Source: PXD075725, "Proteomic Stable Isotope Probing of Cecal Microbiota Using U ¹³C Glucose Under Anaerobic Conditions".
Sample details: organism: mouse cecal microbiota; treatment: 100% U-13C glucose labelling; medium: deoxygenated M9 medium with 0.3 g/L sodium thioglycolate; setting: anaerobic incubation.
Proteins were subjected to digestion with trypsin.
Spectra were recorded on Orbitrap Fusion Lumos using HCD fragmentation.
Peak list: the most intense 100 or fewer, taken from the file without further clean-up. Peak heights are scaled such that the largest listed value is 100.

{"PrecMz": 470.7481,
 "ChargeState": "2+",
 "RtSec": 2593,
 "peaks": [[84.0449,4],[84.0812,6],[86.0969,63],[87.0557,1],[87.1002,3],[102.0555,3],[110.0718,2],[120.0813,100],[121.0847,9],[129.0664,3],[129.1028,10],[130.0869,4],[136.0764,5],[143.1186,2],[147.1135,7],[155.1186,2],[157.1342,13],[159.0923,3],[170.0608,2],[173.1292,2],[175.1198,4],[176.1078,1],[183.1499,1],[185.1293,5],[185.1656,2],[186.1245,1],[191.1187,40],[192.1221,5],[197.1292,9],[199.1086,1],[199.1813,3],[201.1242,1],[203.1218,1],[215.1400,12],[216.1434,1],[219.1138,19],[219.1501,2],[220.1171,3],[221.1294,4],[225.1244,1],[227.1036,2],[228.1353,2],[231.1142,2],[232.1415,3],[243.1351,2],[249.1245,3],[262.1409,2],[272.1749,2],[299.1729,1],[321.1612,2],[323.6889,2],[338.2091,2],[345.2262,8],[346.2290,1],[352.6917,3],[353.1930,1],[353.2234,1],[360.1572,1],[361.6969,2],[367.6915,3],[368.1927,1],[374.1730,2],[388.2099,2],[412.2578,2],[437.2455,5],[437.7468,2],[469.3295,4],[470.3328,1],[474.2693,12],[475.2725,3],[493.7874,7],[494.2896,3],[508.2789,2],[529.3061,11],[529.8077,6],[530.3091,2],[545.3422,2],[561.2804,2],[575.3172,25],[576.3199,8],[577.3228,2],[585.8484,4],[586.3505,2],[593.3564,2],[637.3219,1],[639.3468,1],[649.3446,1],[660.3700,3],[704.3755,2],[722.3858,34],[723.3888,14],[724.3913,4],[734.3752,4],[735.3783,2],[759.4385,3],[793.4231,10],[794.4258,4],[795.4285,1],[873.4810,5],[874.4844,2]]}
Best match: FAFTELGR [confident]
PTMs: none
Elemental formula: C44H65N11O12
Theoretical neutral mass: 939.4814 Da
Explained intensity: 68%
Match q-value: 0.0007
Measured neutral mass: 939.482 Da
Residues whose order the peaks leave open: none
Ions assigned:
84.0449,imm(E-H2O)
86.0969,imm(L/I)
87.1002,imm(L/I) M+1
102.0555,imm(E)
120.0813,imm(F)
121.0847,imm(F) M+1
175.1198,y1
191.1187,a2
192.1221,a2 M+1
215.1400,int. EL-CO
216.1434,int. EL-CO M+1
219.1138,b2
220.1171,b2 M+1
221.1294,int. FT-CO
225.1244,int. EL-H2O
231.1142,int. FT-H2O
232.1415,y2
243.1351,int. EL
249.1245,int. FT
345.2262,y3
346.2290,y3 M+1
352.6917,y6-H2O 2+
353.1930,y6-H2O 2+ M+1
361.6969,y6 2+
388.2099,y7-H2O 2+
474.2693,y4
475.2725,y4 M+1
575.3172,y5
576.3199,y5 M+1
577.3228,y5 M+2
704.3755,y6-H2O
722.3858,y6
723.3888,y6 M+1
724.3913,y6 M+2
793.4231,y7
794.4258,y7 M+1
795.4285,y7 M+2